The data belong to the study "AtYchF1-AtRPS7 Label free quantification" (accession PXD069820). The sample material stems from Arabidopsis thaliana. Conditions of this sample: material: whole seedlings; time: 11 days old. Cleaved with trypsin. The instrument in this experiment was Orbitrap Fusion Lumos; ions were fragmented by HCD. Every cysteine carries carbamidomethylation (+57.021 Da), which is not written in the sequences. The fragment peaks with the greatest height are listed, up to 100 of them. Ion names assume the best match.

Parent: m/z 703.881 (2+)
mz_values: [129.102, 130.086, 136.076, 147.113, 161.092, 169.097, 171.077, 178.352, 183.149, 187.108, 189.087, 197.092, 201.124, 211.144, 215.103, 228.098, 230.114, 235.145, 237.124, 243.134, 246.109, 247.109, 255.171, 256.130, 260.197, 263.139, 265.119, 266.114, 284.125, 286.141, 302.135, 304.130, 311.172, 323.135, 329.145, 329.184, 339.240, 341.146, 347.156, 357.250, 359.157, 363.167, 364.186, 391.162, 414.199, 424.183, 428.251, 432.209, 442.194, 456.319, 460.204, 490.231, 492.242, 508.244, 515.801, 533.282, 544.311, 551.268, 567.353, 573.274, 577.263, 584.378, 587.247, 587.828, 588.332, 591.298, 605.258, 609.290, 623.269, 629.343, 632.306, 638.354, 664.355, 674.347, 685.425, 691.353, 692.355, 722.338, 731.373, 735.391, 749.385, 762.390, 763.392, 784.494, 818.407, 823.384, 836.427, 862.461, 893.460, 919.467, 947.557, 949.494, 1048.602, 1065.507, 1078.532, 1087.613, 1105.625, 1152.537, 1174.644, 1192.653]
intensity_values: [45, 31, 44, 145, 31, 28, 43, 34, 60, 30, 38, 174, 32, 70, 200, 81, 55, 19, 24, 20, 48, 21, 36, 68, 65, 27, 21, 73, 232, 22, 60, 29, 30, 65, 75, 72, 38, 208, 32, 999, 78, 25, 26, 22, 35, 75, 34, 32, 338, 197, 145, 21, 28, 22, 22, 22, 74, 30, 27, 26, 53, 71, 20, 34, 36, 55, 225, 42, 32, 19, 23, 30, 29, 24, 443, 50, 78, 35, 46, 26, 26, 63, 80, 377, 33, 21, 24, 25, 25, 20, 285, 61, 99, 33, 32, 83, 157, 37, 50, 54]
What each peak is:
129.102 → y1-H2O
130.086 → y1-NH3
136.076 → Y immonium
147.113 → y1
161.092 → int(TS-CO)
171.077 → int(TS-H2O)
183.149 → int(PL-CO)
187.108 → a2
189.087 → int(TS)
197.092 → b2-H2O
201.124 → int(VT)
211.144 → int(PL)
215.103 → b2
228.098 → int(TSG-H2O)
230.114 → int(TQ)
235.145 → int(YV-CO)
237.124 → int(TY-CO)
246.109 → int(TSG)
247.109 → int(TY-H2O)
260.197 → y2
263.139 → int(YV)
265.119 → int(TY)
284.125 → b3-H2O
302.135 → b3
311.172 → int(VTQ-H2O)
329.184 → int(VTQ)
339.240 → y3-H2O
341.146 → b4-H2O
347.156 → int(TSGT)
357.250 → y3
359.157 → b4
364.186 → int(TYV)
428.251 → int(VTQV)
432.209 → a5
442.194 → b5-H2O
456.319 → y4
460.204 → b5
515.801 → y9-H2O++
544.311 → y10-H2O++
567.353 → y5-NH3
584.378 → y5
587.828 → y11-H2O++
588.332 → y11-H2O++ iso1
605.258 → b6-H2O
623.269 → b6
638.354 → y12-H2O++
685.425 → y6
722.338 → b7
784.494 → y7
823.384 → b8
947.557 → y8
1048.602 → y9
1087.613 → y10-H2O
1105.625 → y10
1174.644 → y11-H2O
1192.653 → y11
Sequence: [+42.0106]-ATSGTYVTQVPLK (prob. 0.99)
PTMs: acetylation on the N-terminus
Chemical formula: C63H103N15O21
Explained intensity: 78%
Cleavages seen: 11 of 12
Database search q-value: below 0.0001
Neutral mass: 1405.747 Da
Residues whose order the peaks leave open: A1-T2